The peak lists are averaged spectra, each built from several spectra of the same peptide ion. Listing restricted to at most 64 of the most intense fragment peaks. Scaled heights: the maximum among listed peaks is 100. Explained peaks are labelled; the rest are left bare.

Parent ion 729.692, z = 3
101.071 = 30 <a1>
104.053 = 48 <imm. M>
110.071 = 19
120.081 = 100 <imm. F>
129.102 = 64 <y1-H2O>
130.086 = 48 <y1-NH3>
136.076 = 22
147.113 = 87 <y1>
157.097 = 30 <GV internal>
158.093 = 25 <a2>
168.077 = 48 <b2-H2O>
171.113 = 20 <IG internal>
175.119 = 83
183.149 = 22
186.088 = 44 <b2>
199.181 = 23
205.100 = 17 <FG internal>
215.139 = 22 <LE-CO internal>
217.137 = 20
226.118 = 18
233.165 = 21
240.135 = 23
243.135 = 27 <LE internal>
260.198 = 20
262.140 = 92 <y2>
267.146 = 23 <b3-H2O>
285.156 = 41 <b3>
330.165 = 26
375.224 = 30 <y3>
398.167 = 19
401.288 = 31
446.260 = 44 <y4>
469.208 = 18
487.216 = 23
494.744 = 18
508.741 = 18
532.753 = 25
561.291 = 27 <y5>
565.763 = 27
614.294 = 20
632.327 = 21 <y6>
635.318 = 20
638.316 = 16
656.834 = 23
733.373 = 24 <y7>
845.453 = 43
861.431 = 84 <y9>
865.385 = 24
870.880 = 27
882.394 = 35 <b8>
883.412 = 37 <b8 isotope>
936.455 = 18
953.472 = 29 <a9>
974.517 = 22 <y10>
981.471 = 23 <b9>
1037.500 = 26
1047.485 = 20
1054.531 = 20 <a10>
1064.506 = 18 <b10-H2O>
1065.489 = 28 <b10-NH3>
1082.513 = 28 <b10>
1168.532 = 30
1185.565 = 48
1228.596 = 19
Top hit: QGVLEEFGVTMIGATADAIDK + a sodium ion in place of a proton (+21.982 Da) (site open) 99%
Organism: Escherichia coli

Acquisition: Species: Escherichia coli. Fragmentation mode: HCD.